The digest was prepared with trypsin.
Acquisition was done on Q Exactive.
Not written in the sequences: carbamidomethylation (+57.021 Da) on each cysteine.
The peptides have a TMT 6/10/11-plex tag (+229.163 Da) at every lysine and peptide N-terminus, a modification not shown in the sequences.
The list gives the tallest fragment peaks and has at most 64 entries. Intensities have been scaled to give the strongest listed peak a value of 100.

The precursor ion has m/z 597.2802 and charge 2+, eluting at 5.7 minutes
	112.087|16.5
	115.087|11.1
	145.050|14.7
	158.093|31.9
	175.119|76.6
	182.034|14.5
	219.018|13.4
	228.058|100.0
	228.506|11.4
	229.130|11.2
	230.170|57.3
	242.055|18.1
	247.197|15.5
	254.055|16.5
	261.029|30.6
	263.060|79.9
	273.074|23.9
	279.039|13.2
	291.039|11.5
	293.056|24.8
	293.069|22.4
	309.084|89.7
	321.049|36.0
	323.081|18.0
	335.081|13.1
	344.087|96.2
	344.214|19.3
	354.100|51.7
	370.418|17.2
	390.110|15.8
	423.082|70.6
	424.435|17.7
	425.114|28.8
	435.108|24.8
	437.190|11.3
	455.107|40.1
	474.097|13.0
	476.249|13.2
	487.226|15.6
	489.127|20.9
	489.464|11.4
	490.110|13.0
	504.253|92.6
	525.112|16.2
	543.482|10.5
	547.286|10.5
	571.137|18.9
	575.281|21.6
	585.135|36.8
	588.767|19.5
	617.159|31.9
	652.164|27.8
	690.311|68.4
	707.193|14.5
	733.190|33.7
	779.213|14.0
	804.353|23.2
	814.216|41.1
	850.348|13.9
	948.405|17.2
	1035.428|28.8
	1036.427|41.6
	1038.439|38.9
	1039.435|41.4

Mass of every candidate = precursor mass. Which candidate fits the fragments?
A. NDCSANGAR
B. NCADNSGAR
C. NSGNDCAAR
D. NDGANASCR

Answer: B (NCADNSGAR).

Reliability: 99%
Identified fragments: 175.119 = y1; 850.348 = y8; 344.214 = b1; 575.281 = b3; 690.311 = b4; 804.353 = b5; 948.405 = b7; 158.093 = y1-NH3; 229.130 = y2-NH3; 476.249 = a2; 547.286 = a3; 588.767 = precursor-NH3 2+; 112.087 = immonium R-NH3; 230.170 = whole tag